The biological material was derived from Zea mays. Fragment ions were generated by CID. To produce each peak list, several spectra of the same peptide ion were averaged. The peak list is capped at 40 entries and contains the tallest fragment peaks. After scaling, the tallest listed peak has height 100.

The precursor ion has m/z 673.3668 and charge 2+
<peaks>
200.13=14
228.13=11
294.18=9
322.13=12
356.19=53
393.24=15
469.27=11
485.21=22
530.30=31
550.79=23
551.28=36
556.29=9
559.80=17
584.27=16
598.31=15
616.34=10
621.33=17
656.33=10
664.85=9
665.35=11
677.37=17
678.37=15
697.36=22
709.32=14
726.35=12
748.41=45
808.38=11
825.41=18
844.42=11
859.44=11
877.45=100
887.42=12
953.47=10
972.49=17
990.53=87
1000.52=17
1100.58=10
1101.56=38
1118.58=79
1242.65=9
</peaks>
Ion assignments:
294.18 y2 +FK
393.24 y3 +V
530.30 y4 +H
677.37 y5 +F
748.41 y6 +A
877.45 y7 +E
990.53 y8 +I
1118.58 y9 +Q
559.80 y9²⁺
616.34 y10²⁺ +I
228.13 b2 +NI
356.19 b3 +Q
469.27 b4 +I
598.31 b5 +E
953.47 b8 +AFH
859.44 y7-H2O
1100.58 y9-H2O
1101.56 y9-NH3
550.79 y9-H2O²⁺
551.28 y9-NH3²⁺
200.13 a2
664.85 precursor-NH3²⁺
485.21 int(EAFH)
665.35 precursor-NH3²⁺ 13C
Match: NIQIEAFHVFK
Chance of being right: 0.99
Modifications: none; Chemical formula: C64H96N16O16; Share of listed intensity explained: 75%; Stretches of unproven order: F10-K11